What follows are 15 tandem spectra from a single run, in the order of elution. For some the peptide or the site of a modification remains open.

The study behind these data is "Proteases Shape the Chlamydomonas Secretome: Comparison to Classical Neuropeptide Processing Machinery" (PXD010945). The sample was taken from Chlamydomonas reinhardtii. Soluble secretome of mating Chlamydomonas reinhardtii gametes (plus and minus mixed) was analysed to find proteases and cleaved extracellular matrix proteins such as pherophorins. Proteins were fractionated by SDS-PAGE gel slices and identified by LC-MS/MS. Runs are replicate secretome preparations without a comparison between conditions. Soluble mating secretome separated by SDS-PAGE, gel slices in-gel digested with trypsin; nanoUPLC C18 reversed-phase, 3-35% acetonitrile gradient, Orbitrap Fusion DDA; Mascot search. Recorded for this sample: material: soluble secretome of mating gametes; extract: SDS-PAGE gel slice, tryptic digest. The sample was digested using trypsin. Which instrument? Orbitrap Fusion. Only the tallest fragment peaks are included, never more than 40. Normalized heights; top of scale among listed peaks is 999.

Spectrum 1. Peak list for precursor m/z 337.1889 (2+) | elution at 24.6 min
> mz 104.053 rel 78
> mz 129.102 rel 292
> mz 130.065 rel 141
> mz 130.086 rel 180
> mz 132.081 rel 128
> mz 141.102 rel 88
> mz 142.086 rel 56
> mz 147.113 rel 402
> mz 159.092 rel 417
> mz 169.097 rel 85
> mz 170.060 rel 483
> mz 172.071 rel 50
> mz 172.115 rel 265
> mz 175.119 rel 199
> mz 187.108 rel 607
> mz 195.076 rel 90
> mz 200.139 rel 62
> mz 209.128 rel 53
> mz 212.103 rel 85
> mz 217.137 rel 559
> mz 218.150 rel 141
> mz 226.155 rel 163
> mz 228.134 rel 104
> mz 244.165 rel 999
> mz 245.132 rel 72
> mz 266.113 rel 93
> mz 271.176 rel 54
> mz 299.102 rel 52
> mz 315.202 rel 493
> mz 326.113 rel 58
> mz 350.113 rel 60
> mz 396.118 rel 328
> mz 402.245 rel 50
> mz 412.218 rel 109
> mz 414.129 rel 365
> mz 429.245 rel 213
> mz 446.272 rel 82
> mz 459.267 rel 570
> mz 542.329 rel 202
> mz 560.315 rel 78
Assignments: 147.113 -> y1, 244.165 -> y2, 315.202 -> y3, 228.134 -> b3, 129.102 -> y1-H2O, 130.086 -> y1-NH3, 226.155 -> y2-H2O, 200.139 -> a3, 104.053 -> Imm-M
Possible identities:
1. LGGMAPK, probability 45%
Precursor neutral mass: 672.363 Da

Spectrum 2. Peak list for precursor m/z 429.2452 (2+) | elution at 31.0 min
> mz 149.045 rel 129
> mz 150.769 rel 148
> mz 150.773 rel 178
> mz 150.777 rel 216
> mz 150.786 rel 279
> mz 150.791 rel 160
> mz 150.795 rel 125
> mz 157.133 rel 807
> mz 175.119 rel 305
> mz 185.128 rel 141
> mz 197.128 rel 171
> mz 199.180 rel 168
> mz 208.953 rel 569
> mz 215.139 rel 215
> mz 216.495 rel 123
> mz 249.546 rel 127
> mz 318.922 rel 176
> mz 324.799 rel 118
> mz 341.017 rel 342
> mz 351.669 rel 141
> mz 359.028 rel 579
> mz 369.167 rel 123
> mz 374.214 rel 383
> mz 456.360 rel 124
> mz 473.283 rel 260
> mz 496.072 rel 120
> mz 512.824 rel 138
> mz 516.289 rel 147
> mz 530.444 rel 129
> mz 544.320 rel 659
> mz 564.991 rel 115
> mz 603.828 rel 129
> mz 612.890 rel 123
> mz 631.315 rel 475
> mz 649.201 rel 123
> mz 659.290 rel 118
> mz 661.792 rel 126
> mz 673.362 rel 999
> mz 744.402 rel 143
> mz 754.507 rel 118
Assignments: 175.119 -> y1, 374.214 -> y3, 473.283 -> y4, 544.320 -> y5, 673.362 -> y6, 185.128 -> b2, 157.133 -> a2
Possible identities:
1. ALEAVQAR, probability 85%
Mods: none
Mass error: -1.0 ppm
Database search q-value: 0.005
Protein's organism: Chlamydomonas reinhardtii
Precursor neutral mass: 856.476 Da
Order taken from the database: A1-L2, Q6-A7

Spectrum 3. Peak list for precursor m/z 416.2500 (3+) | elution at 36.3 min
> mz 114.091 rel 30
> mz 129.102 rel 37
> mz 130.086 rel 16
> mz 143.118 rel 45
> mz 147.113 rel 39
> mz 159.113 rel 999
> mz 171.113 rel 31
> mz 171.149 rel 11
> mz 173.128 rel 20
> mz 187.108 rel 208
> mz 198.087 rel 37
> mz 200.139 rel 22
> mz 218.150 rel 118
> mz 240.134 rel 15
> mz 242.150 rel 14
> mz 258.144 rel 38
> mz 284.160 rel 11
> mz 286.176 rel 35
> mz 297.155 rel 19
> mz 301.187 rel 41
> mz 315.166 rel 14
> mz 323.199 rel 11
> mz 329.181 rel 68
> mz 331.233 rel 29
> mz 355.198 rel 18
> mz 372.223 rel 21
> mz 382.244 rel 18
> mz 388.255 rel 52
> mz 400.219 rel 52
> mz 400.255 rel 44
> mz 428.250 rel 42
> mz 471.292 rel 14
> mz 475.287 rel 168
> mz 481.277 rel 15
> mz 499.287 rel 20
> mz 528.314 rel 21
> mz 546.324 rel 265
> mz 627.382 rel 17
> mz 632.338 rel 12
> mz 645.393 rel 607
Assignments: nothing assigned
Possible identities: no reliable match
Precursor neutral mass: 1245.728 Da

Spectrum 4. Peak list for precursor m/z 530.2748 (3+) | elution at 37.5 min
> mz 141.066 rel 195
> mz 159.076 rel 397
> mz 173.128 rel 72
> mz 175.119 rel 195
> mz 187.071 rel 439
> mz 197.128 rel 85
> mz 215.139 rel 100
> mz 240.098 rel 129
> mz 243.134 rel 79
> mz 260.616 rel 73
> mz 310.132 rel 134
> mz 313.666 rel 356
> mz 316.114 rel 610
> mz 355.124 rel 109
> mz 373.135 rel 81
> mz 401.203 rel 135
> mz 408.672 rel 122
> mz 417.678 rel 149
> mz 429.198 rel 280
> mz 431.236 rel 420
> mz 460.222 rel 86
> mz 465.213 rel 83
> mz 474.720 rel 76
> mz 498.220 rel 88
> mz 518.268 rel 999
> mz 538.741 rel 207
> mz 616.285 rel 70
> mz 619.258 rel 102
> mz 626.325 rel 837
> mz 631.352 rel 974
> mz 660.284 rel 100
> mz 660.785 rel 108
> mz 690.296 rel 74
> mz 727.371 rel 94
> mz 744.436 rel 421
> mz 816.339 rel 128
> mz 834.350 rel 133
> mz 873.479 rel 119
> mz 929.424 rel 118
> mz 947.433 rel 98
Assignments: nothing assigned
Possible identities: unidentified
Precursor neutral mass: 1587.803 Da
A peptide near this m/z would explain some peaks: GEEIISGAQR/2 at m/z 530.27, with 175.119 -> y1, 187.071 -> b2, 316.114 -> b3, 429.198 -> b4, 431.236 -> y4, 518.268 -> y5, 631.352 -> y6, 744.436 -> y7, 873.479 -> y8

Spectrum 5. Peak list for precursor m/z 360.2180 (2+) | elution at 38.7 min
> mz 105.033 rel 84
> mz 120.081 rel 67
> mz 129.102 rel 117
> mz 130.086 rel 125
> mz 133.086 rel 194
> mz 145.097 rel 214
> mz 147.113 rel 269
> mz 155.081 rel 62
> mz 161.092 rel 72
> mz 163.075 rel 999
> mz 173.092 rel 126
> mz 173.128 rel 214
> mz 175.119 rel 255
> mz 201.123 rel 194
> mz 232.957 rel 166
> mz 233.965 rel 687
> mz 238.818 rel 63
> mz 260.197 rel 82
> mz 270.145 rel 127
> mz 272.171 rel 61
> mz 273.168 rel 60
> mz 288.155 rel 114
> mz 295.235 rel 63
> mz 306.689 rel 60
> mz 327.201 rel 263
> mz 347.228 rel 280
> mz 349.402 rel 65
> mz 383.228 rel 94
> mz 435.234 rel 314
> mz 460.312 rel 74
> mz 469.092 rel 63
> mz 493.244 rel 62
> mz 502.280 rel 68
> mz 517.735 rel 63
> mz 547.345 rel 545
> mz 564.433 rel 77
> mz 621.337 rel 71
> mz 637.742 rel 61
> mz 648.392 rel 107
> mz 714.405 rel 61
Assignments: 147.113 -> y1, 260.197 -> y2, 347.228 -> y3, 460.312 -> y4, 547.345 -> y5, 648.392 -> y6, 173.092 -> b2, 129.102 -> y1-H2O, 130.086 -> y1-NH3, 155.081 -> b2-H2O, 145.097 -> a2, 270.145 -> internal-SLS-H2O, 288.155 -> internal-SLS
Possible identities:
1. ATSLSLK, probability 98%
Mods: none
Mass error: -1.5 ppm
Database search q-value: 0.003
Protein's organism: Chlamydomonas reinhardtii
Precursor neutral mass: 718.421 Da
Order taken from the database: none

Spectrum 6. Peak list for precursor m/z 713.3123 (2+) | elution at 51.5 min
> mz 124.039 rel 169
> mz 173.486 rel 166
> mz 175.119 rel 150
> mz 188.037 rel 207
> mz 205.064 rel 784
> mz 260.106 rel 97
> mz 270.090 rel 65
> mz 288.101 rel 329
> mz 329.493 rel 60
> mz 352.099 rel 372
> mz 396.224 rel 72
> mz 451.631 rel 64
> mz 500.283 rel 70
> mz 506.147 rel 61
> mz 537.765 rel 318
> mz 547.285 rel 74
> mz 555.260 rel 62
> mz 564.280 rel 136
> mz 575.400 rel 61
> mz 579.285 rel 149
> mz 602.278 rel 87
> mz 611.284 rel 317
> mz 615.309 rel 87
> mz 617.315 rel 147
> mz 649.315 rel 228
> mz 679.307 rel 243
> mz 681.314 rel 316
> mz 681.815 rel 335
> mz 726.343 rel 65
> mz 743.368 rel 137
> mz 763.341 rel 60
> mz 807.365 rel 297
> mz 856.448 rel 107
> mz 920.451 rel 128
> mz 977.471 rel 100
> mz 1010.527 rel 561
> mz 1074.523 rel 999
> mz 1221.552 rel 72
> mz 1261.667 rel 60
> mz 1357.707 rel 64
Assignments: nothing assigned
Possible identities: unidentified
Precursor neutral mass: 1424.610 Da

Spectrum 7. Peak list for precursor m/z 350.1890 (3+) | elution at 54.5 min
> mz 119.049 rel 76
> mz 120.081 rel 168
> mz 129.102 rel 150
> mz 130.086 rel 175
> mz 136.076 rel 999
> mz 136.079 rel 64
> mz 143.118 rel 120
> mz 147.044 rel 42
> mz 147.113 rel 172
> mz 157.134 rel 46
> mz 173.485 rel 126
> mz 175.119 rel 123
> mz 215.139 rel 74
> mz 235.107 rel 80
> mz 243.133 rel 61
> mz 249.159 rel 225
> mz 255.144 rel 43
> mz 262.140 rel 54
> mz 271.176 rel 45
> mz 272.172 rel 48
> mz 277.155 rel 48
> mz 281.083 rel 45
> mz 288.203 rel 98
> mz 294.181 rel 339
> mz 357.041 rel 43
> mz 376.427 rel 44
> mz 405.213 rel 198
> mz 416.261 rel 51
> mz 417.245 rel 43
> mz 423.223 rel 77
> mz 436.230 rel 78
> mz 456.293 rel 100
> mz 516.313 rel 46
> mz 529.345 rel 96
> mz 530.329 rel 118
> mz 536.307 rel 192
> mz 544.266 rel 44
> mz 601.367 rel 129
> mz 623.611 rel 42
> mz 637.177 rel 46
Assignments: nothing assigned
Possible identities: unassigned
Precursor neutral mass: 1047.545 Da

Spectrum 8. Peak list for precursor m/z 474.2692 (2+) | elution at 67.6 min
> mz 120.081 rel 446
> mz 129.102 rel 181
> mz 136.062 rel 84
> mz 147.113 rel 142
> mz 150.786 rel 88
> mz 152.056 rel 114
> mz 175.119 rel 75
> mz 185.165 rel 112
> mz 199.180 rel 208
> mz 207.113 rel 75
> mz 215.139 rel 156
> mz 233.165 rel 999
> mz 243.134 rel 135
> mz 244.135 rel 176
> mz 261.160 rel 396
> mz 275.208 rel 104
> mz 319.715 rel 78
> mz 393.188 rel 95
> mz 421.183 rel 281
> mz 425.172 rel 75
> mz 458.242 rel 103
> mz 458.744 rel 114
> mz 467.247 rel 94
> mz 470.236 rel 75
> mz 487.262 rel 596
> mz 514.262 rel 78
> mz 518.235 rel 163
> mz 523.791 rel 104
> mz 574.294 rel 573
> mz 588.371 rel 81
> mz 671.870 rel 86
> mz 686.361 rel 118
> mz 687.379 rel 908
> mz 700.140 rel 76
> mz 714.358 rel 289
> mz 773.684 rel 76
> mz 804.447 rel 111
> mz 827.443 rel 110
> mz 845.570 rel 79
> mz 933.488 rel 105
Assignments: 175.119 -> y1, 487.262 -> y5, 244.135 -> y5^2, 574.294 -> y6, 687.379 -> y7, 261.160 -> b2, 470.236 -> y5-NH3, 233.165 -> a2, 120.081 -> Imm-F
Possible identities:
1. FLLSPTGGR, probability 85%
Mods: none
Mass error: +0.2 ppm
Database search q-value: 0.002
Protein's organism: Chlamydomonas reinhardtii
Precursor neutral mass: 946.524 Da
Order taken from the database: F1-L2, P5-G8

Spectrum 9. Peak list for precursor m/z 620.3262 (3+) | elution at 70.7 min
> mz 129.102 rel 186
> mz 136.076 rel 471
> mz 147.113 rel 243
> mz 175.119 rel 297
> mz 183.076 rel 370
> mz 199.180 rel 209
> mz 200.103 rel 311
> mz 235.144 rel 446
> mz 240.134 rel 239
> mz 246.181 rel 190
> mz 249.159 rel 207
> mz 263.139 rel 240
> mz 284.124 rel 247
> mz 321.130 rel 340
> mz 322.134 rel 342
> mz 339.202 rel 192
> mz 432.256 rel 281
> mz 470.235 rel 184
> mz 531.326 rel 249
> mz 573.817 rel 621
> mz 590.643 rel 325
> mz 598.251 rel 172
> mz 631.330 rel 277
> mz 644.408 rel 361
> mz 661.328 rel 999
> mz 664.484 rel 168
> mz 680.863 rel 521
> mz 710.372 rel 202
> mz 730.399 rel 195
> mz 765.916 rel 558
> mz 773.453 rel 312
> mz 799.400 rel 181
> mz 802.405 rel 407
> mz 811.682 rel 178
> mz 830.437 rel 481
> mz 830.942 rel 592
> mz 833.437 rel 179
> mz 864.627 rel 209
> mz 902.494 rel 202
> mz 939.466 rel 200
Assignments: nothing assigned
Possible identities: no confident match
Precursor neutral mass: 1857.957 Da

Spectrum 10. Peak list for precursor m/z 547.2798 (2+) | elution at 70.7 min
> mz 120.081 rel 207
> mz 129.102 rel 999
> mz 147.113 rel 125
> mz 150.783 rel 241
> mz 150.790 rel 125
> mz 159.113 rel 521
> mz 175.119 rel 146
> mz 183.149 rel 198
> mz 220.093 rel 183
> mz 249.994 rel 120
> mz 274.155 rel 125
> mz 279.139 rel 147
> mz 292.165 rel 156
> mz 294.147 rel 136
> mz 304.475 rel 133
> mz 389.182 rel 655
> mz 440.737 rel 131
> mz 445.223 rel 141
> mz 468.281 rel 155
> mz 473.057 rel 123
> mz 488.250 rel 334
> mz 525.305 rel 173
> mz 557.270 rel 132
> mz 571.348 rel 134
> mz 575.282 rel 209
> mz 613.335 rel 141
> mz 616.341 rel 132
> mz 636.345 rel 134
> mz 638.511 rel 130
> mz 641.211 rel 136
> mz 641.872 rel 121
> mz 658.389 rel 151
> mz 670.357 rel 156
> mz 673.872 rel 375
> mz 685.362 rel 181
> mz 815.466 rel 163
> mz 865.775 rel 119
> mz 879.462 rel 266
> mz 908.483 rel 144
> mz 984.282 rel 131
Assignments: nothing assigned
Possible identities: no confident match
Precursor neutral mass: 1092.545 Da

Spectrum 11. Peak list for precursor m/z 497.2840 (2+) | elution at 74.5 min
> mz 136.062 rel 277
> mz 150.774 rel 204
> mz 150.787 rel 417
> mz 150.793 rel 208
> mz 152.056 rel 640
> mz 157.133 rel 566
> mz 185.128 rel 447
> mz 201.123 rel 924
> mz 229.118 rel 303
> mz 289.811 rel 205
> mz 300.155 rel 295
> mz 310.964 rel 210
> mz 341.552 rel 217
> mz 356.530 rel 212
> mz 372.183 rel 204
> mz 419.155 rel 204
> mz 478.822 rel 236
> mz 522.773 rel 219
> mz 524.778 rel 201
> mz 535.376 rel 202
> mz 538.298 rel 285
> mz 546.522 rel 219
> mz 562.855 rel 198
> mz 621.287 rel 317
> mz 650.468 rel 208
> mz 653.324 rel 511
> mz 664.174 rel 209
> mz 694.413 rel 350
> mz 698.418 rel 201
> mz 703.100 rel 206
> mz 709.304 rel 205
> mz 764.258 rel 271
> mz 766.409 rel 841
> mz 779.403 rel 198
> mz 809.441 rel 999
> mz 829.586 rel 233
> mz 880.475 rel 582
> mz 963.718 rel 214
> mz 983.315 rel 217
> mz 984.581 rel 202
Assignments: 694.413 -> y6, 809.441 -> y7, 880.475 -> y8, 185.128 -> b2, 300.155 -> b3, 621.287 -> b6, 157.133 -> a2
Possible identities:
1. LADYSALIK, probability 75%
Precursor neutral mass: 992.553 Da

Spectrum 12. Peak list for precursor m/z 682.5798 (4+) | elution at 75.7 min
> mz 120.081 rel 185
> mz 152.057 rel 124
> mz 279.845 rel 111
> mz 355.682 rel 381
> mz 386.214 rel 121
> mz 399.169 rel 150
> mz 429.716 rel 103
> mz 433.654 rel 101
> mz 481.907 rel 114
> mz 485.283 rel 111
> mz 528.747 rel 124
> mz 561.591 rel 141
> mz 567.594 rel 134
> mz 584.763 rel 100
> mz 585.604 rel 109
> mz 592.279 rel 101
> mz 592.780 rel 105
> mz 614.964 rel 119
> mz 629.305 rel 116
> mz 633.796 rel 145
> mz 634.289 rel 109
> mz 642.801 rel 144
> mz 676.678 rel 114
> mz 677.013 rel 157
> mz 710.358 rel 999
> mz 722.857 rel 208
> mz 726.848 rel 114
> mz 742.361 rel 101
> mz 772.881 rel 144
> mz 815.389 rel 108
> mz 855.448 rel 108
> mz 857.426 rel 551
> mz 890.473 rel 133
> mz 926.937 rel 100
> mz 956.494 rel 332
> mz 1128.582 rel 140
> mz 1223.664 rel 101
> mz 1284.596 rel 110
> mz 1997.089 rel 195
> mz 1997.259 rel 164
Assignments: nothing assigned
Possible identities: no confident match
Precursor neutral mass: 2726.290 Da

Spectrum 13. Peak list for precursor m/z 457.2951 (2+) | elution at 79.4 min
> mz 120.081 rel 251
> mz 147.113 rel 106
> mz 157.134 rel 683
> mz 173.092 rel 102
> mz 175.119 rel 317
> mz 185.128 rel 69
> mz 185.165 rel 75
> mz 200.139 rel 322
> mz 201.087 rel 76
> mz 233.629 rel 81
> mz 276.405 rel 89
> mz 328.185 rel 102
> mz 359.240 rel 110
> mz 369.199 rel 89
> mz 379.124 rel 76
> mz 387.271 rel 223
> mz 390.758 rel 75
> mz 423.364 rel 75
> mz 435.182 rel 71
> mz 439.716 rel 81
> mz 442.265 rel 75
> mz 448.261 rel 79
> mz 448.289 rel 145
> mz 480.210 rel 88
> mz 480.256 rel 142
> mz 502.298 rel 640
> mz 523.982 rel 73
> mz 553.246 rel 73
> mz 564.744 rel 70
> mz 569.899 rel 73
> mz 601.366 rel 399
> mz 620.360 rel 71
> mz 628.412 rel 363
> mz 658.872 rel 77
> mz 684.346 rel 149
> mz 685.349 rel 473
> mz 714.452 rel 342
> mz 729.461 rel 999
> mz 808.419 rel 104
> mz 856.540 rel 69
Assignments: 175.119 -> y1, 359.240 -> y3, 601.366 -> y5, 714.452 -> y6, 200.139 -> b2, 442.265 -> b4, 448.289 -> parent-H2O^2
Possible identities:
1. KALELALR, probability 70%
2. AITGLVALR, probability 10%
The fragments do not clearly separate these candidates.
Precursor neutral mass: 912.576 Da

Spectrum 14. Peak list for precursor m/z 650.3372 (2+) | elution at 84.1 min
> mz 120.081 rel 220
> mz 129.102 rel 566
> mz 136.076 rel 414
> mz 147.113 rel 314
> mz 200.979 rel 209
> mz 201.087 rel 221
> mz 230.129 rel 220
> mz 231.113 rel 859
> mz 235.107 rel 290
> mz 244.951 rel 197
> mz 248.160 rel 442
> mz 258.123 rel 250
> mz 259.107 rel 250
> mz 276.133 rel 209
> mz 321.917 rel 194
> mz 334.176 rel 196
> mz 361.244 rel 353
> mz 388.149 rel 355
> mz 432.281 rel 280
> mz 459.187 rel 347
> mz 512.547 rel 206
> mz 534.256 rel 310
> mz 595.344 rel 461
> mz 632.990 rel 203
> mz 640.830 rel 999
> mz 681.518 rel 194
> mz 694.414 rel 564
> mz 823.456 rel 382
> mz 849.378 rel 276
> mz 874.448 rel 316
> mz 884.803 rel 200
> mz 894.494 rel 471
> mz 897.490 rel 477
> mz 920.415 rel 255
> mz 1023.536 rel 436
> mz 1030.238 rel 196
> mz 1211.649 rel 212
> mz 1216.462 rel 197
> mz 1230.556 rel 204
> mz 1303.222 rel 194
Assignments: nothing assigned
Possible identities: no confident match
Precursor neutral mass: 1298.660 Da
A peptide near this m/z would explain some peaks: QFEAEVYALTK/2 at m/z 649.84, with 147.113 -> y1, 248.160 -> y2, 276.133 -> b2, 361.244 -> y3, 432.281 -> y4, 595.344 -> y5, 694.414 -> y6, 823.456 -> y7, 894.494 -> y8, 1023.536 -> y9

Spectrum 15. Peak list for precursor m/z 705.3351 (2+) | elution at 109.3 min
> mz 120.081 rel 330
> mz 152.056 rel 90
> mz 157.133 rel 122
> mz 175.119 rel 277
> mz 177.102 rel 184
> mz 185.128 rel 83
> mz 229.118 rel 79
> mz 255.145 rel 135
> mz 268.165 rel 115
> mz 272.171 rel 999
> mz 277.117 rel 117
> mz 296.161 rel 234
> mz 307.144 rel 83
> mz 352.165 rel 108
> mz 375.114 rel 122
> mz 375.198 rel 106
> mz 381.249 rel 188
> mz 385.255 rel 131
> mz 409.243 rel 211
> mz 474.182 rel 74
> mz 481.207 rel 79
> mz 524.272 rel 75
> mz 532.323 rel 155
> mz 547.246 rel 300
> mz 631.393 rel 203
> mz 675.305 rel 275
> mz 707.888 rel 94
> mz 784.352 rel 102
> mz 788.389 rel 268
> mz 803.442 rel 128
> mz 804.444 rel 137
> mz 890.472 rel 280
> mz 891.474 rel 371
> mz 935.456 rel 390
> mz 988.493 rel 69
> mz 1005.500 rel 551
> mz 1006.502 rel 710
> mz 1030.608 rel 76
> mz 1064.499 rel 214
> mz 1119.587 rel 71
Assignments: nothing assigned
Possible identities: no peptide assigned
Precursor neutral mass: 1408.656 Da